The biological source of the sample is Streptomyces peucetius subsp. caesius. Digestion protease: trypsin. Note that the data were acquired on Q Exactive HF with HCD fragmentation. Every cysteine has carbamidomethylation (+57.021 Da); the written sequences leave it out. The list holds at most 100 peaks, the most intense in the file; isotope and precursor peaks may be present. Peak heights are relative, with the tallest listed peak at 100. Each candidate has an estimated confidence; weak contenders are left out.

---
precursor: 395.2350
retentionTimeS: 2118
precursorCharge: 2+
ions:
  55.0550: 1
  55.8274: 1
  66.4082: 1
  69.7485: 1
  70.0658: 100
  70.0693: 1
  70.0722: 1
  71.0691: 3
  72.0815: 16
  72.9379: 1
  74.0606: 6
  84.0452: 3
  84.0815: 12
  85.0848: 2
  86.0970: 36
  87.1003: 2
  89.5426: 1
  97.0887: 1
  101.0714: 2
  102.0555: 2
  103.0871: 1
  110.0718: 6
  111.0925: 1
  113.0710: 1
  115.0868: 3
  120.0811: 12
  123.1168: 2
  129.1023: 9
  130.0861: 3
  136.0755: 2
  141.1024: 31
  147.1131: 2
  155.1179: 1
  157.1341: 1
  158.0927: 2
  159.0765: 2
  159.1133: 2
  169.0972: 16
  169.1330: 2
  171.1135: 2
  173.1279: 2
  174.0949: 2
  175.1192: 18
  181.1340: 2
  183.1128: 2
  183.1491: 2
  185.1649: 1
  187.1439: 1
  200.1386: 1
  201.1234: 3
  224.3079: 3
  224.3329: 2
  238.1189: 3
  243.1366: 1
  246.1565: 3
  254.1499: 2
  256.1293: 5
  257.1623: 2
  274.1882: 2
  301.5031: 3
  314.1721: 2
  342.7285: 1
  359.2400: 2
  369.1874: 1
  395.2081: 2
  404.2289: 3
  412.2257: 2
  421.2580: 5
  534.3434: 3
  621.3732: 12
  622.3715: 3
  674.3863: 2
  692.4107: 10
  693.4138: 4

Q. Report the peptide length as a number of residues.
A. The peptide is 7 residues long.

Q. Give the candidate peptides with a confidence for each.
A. PASIFVR [0.99]

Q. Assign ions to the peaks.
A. y_1+ 175.1192 | y_2+ 274.1882 | y_3+ 421.2580 | y_4+ 534.3434 | y_5+ 621.3732 | y_6+ 692.4107 | b_2+ 169.0972 | b_3+ 256.1293 | y_1-NH3+ 158.0927 | y_2-NH3+ 257.1623 | y_3-NH3+ 404.2289 | b_3-H2O+ 238.1189 | a_2+ 141.1024 | int AS 159.0765 | int SI-CO 173.1279 | int SI-H2O 183.1128 | int SI 201.1234 | P immonium 70.0658 | V immonium 72.0815 | L/I immonium 86.0970 | F immonium 120.0811 | P immonium M+1 71.0691 | L/I immonium M+1 87.1003 | y_5+ M+1 622.3715 | y_6+ M+1 693.4138

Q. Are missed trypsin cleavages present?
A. None present.

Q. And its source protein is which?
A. Phosphocarrier protein HPr (OGH68_27915, A0ABY6IGD8), residues 18 to 24.